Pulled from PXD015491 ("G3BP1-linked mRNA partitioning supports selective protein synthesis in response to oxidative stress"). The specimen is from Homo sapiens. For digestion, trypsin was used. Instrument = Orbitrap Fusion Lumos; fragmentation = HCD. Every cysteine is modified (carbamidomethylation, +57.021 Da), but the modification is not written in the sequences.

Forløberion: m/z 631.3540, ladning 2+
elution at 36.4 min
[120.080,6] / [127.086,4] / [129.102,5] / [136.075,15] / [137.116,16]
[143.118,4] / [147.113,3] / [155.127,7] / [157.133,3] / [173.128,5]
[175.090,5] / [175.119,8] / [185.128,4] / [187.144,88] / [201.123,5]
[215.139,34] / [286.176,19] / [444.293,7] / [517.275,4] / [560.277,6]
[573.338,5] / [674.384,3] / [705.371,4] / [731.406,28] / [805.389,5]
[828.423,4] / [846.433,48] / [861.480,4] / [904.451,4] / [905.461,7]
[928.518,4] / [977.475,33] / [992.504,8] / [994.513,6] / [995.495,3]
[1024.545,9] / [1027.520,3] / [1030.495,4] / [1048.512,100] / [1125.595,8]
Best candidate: K[Label:13C(6)15N(2)]TYTLTDYLK[Label:13C(6)15N(2)]
Est. probability: 90%
Alternatives: none in contention
Chemical formula: C46[13C]12H92N8[15N]4O18 | Theoretical neutral mass: 1260.6937 Da | Mass error: -0.2 ppm | Explained intensity: 17% | Bonds covered: 4 of 9 | From protein: Dipeptidyl peptidase 4 (DPP4, P27487) | Location: 41-50 | Organism: Homo sapiens | Measured neutral mass: 1260.693 Da
Peak labels:
136.075,Y immonium
137.116,y1-H2O
155.127,y1
861.480,y7
977.475,b8-NH3
1024.545,y8
1125.595,y9